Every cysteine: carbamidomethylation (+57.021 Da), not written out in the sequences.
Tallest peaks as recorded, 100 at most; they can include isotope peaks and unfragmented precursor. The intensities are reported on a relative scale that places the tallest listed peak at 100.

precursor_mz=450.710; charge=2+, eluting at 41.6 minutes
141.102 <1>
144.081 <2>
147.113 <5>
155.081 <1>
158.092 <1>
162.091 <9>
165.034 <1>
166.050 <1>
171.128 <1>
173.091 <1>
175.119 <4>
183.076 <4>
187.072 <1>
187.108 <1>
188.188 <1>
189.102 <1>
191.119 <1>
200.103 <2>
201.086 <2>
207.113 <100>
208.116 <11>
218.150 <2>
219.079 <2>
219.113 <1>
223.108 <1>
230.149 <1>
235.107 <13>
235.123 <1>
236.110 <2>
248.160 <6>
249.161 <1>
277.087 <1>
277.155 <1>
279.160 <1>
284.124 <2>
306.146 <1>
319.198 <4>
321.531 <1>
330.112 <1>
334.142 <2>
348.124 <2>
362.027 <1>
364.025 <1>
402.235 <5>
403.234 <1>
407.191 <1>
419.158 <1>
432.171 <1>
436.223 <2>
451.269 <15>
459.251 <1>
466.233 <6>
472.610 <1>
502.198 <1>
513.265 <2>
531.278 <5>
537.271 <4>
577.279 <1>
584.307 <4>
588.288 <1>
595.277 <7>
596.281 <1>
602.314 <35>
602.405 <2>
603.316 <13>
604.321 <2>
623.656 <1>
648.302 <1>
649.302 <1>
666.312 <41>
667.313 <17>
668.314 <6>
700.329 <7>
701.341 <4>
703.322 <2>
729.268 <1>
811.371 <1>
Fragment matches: 147.113 y1, 155.081 int AT-H2O, 173.091 int AT, 183.076 int AE-H2O, 191.119 int FA-CO, 201.086 int AE, 207.113 a2, 208.116 a2+i, 219.079 int M[+15.9949]A, 219.113 int FA, 230.149 y2-H2O, 235.107 b2, 236.110 b2+i, 248.160 y2, 249.161 y2+i, 277.087 int EM[+15.9949], 306.146 b3, 319.198 y3, 330.112 int AEM[+15.9949]-H2O, 348.124 int AEM[+15.9949], 402.235 y4-CH4SO, 403.234 y4-CH4SO+i, 407.191 y7²⁺, 419.158 int AEM[+15.9949]A, 466.233 y4, 531.278 y5-CH4SO, 595.277 y5, 596.281 y5+i, 602.314 y6-CH4SO, 603.316 y6-CH4SO+i, 604.321 y6-CH4SO+2i, 648.302 y6-H2O, 666.312 y6, 667.313 y6+i, 668.314 y6+2i
Peptide matches:
1. SFAEM[+15.9949]ATK | confident, 99%
Molecular formula: C38H61N9O14S; Calculated mass: 899.4059 Da; Intensity explained: 77%; Bond coverage: 7 of 7; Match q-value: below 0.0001; From protein: Aminopeptidase (B9G79_06505, A0A1Z3N6X9); Species: Bdellovibrio bacteriovorus; Observed mass: 899.405 Da

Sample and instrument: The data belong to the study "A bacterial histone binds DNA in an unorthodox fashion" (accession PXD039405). Conditions of this sample: organism: Bdellovibrio bacteriovorus; material: cells; extract: whole cell extract; method: Q Exactive, HCD, 120 min gradient. Digest: trypsin. Tandem mass spectra were obtained by HCD.